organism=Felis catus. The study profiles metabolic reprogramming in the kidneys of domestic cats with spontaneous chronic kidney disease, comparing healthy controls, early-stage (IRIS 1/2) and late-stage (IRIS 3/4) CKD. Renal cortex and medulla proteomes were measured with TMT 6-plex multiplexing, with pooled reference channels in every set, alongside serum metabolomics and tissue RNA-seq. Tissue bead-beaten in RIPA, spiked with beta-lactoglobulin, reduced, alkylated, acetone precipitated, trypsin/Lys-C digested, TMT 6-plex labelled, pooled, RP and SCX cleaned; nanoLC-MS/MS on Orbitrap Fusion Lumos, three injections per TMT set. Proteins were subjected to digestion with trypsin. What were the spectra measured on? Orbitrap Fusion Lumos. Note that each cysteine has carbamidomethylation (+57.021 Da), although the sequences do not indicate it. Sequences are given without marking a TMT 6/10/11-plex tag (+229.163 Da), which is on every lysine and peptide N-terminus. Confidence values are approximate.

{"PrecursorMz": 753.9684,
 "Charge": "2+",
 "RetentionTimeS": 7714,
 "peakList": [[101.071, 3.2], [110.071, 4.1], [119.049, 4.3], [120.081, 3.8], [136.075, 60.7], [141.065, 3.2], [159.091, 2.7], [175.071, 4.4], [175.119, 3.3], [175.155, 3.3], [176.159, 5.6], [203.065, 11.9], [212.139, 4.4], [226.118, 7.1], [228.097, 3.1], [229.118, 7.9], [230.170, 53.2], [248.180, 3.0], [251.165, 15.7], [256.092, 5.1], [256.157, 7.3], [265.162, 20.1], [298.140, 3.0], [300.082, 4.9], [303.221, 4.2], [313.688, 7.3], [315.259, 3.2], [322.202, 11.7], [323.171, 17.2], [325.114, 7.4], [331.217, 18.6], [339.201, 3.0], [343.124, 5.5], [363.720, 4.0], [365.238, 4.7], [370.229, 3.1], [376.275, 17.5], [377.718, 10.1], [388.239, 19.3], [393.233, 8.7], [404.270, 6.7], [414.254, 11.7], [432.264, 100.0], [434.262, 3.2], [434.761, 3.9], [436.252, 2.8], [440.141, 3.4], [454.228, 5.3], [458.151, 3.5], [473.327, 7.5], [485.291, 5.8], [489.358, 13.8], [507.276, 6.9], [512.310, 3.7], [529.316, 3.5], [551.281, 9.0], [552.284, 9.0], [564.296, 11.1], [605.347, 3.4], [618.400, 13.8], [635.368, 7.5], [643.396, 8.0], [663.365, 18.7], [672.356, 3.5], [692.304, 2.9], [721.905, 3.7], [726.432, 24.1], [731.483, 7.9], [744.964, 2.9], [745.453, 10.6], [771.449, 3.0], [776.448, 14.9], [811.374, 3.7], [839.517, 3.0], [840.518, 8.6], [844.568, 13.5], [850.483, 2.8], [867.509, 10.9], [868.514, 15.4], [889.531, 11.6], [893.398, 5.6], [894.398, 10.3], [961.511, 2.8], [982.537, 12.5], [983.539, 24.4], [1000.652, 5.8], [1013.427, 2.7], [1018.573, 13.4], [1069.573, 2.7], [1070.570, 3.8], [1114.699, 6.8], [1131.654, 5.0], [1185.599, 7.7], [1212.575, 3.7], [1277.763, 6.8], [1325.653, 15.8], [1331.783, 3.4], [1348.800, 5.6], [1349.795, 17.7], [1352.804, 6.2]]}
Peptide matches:
#1 YNGVLIELK - 0.99
Modifications: only the fixed ones
Elemental formula: C65[13C]8H121N13[15N]2O18
Calculated monoisotopic mass: 1505.9223 Da
Mass error: -0.0 ppm
Bonds covered: 8 of 8
Source protein: Glycine cleavage system P protein (GLDC, A0ABI7X759)
Residues whose order the peaks leave open: none
Annotation: Y immonium 136.075; intact tag 230.170; a(1)+ 365.238; y(1)+ 376.275; b(1)+ 393.233; y(2)+ 489.358; b(2)+ 507.276; b(3)+ 564.296; y(3)+ 618.400; a(4)+ 635.368; b(4)+ 663.365; y(4)+ 731.483; prec-H2O++ 744.964; prec-NH3++ 745.453; b(5)+ 776.448; y(5)+ 844.568; b(6)+ 889.531; y(7)+ 1000.652; b(7)+ 1018.573; y(8)+ 1114.699; b(8)+ 1131.654